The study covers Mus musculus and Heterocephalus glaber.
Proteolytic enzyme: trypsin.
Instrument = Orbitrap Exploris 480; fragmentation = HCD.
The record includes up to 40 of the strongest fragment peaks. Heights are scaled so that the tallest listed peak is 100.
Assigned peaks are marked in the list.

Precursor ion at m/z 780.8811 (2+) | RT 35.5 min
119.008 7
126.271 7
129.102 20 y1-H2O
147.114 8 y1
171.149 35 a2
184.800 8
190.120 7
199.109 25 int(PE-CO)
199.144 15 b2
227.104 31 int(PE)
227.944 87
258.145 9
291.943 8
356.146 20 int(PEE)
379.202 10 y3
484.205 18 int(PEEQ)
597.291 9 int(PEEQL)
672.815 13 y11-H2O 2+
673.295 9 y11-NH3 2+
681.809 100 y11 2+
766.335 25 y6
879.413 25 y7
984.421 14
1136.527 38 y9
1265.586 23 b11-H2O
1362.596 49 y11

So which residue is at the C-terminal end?
Lysine, K.

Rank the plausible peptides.
VVPEEQLEEETMK, probability 0.99

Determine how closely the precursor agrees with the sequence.
From the calculated m/z, 780.8767, an error of +5.6 ppm follows.

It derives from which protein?
Enoyl-CoA hydratase domain-containing protein 3, mitochondrial (Echdc3, A0AAX6PLG8, Heterocephalus glaber), residues 223 to 235; the same sequence is also encoded elsewhere (other genes: 1).